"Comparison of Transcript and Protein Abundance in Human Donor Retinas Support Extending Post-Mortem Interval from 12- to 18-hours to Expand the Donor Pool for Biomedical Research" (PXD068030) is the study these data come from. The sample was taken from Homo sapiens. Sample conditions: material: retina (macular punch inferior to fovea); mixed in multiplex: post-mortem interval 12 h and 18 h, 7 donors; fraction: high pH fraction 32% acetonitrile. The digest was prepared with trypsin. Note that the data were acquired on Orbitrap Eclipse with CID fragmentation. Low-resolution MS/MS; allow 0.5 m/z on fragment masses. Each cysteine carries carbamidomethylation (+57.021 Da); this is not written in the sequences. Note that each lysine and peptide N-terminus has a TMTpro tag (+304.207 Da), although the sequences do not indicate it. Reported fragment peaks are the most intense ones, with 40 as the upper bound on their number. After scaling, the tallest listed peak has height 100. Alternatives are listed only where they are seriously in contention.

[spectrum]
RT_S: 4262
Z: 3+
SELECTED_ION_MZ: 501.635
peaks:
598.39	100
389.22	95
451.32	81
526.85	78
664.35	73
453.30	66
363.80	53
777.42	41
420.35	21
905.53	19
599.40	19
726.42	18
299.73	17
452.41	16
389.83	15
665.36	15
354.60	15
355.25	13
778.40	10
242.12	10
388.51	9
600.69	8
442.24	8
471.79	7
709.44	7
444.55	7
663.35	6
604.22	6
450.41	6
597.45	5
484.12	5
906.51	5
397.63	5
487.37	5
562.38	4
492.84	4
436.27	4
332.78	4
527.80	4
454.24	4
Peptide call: DIMIQFK
How sure: 99%
Next best: none in contention
Modified residues: only the fixed ones
Explained intensity: 83%
Bond coverage: 4 of 6
Source protein: Cullin-4B (CUL4B, Q13620)
Measured neutral mass: 1501.883 Da
Annotated peaks: 299.73 = y2++, 363.80 = y3++, 389.22 = b4++, 420.35 = y4++ or b1, 451.32 = y1, 452.41 = y1 13C, 453.30 = b5++, 526.85 = b6++, 598.39 = y2, 599.40 = y2 13C, 664.35 = b3, 665.36 = b3 13C, 709.44 = y3-NH3, 726.42 = y3, 777.42 = b4, 778.40 = b4 13C, 905.53 = b5, 906.51 = b5 13C